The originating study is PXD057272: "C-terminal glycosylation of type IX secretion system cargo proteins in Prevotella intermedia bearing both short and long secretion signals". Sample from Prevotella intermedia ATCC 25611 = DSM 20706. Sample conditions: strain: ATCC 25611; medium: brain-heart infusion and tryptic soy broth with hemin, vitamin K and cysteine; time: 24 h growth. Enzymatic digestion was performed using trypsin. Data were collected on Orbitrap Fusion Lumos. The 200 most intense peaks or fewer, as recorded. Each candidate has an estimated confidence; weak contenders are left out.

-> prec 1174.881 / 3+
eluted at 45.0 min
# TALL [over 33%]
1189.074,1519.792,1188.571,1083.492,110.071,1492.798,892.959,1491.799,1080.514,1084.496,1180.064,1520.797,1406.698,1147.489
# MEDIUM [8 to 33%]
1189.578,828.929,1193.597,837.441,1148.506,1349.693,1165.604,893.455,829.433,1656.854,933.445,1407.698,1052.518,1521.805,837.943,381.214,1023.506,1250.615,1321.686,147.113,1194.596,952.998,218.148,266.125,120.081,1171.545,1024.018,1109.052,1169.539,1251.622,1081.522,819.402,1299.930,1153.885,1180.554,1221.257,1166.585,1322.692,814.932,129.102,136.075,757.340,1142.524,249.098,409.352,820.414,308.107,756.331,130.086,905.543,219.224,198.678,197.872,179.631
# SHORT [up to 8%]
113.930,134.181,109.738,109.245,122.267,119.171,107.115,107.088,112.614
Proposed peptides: {"LRDTFGENFIGVGIHQFNQSDPM(+15.99)FC(+57.02)TNYAK": 0.99}
Modifications: oxidation on M23 and carbamidomethylation on C25; Molecular formula: C156H228N42O48S2; Calculated mass: 3521.6133 Da; Explained intensity: 76%; Bonds covered: 16 of 29; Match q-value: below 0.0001; Observed mass: 3521.621 Da; Residues the ladder does not order: L1-E7, F17-N18, Q19-D21, P22-F24, C25-N27
Peak identities: 110.071 H immonium, 120.081 F immonium, 129.102 y1-18, 130.086 y1-17, 136.075 Y immonium, 147.113 y1, 218.148 y2, 266.125 int. HQ, 308.107 int. FC(+57.02), 381.214 y3, 756.331 y6, 819.402 b7, 828.929 b15(2+), 829.433 b15(2+) isotope, 892.959 b16(2+), 893.455 b16(2+) isotope, 933.445 b8, 1023.506 b18(2+), 1052.518 a9, 1080.514 b9, 1081.522 b9 isotope, 1083.492 y9-64, 1084.496 y9-64 isotope, 1147.489 y9, 1165.604 a10, 1180.064 b21-17(2+), 1188.571 b21(2+), 1189.074 b21(2+) isotope, 1189.578 b21(2+) 2nd isotope, 1193.597 b10, 1194.596 b10 isotope, 1250.615 b11, 1251.622 b11 isotope, 1321.686 a12, 1322.692 a12 isotope, 1349.693 b12, 1406.698 b13, 1407.698 b13 isotope, 1491.799 a14, 1492.798 a14 isotope, 1519.792 b14, 1520.797 b14 isotope, 1521.805 b14 2nd isotope, 1656.854 b15